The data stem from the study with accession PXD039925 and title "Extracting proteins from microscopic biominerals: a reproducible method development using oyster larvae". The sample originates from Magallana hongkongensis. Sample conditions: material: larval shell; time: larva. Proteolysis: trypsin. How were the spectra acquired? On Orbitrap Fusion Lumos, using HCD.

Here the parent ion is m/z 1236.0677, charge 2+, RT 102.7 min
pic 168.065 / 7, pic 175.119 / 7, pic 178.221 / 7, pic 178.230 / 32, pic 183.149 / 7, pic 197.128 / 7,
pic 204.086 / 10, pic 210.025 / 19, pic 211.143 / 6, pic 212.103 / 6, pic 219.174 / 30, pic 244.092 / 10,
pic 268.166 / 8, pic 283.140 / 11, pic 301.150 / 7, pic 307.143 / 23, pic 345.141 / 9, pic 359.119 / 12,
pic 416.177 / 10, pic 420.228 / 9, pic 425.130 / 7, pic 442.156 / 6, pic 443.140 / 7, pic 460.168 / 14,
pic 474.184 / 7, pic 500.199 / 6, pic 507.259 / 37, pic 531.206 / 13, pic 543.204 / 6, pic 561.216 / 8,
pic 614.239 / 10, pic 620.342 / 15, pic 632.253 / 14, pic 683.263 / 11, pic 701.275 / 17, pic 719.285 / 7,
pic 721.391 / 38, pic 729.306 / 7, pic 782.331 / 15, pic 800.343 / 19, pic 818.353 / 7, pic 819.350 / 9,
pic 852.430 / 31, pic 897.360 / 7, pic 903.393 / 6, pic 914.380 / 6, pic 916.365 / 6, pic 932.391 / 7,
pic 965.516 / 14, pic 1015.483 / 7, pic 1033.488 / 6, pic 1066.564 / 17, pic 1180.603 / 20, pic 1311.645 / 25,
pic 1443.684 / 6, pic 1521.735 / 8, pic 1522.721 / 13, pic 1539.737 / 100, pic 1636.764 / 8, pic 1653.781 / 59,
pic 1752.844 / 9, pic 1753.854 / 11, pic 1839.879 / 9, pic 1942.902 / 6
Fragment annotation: y2 = 307.143, y3 = 420.228, y4 = 507.259, y5 = 620.342, y6 = 721.391, y7 = 852.430, y8 = 965.516, y9 = 1066.564, y10 = 1180.603, y11 = 1311.645, y13 = 1539.737, y14 = 1653.781, y15 = 1752.844, y16 = 1839.879, b3 = 301.150, b4 = 416.177, b5 = 531.206, b6 = 632.253, b7 = 719.285, b8 = 818.353, b9 = 932.391, y13-H2O = 1521.735, y13-NH3 = 1522.721, y14-NH3 = 1636.764, b3-H2O = 283.140, b6-H2O = 614.239, b7-H2O = 701.275, b8-H2O = 800.343, b9-H2O = 914.380, int. NP = 212.103, int. QD = 244.092, int. TQD = 345.141, int. QDN[+0.9840] = 359.119, int. TQDN[+0.9840] = 460.168, int. NPMM = 474.184, y15 isotope = 1753.854
Ranked matches:
1) ATQDN[+0.9840]TSVNPMMNTLMTLSLC[+57.0215]K (99%)
Formula: C100H171N27O37S4 | Theoretical neutral mass: 2470.1212 Da | Intensity explained: 70% | Bond coverage: 17 of 21